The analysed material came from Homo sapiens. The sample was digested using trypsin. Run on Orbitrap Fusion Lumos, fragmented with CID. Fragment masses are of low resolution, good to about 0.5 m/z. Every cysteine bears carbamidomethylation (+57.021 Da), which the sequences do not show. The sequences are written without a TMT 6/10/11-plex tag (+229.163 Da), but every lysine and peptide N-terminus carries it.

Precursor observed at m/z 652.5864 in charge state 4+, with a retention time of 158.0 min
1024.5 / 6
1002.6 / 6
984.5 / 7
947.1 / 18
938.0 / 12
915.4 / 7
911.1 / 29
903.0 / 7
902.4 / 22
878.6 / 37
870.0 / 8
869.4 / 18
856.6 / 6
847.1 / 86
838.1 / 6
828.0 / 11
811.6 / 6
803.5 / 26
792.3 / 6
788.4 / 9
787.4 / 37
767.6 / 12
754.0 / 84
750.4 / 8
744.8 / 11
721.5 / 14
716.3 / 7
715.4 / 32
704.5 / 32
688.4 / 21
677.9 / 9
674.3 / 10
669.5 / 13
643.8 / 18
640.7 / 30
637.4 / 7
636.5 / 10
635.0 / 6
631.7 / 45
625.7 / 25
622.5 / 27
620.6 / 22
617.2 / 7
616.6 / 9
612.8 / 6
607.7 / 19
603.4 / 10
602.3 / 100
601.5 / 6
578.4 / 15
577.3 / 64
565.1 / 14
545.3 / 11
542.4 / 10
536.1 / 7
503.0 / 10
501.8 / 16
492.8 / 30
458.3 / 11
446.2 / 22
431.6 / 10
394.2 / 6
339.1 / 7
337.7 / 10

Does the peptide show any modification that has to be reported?
No modification to report.

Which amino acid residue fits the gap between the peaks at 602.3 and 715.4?
The gap is 113.1, which matches leucine or isoleucine (L/I), residue mass 113.1.

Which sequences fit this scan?
1) MSEPLQSVVDHMATHLGVSPSR: near certain, 99%

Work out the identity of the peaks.
* 446.2 = y4
* 545.3 = y5
* 577.3 = b3
* 602.3 = y6
* 603.4 = y6 13C
* 631.7 = b15^3
* 674.3 = b4
* 704.5 = y13^2
* 715.4 = y7
* 716.3 = y7 13C
* 754.0 = y14^2
* 787.4 = b5
* 788.4 = b5 13C
* 792.3 = b12^2
* 803.5 = y15^2
* 828.0 = b13^2
* 847.1 = y16^2
* 869.4 = b14-H2O^2
* 878.6 = b14^2
* 911.1 = y17^2
* 915.4 = b6
* 938.0 = b15-H2O^2
* 947.1 = b15^2
* 984.5 = b7-H2O
* 1002.6 = b7
* 1024.5 = y10

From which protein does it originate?
NFATC2-interacting protein (NFATC2IP, Q8NCF5), residues 282 to 303.

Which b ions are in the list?
b3, b4, b5, b6, b7, b12, b13, b14 and b15.

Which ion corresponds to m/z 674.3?
Ion b4 is the peak at m/z 674.3: the first 4 residues (MSEP), charge 1+.

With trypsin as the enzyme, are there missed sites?
Count: 0.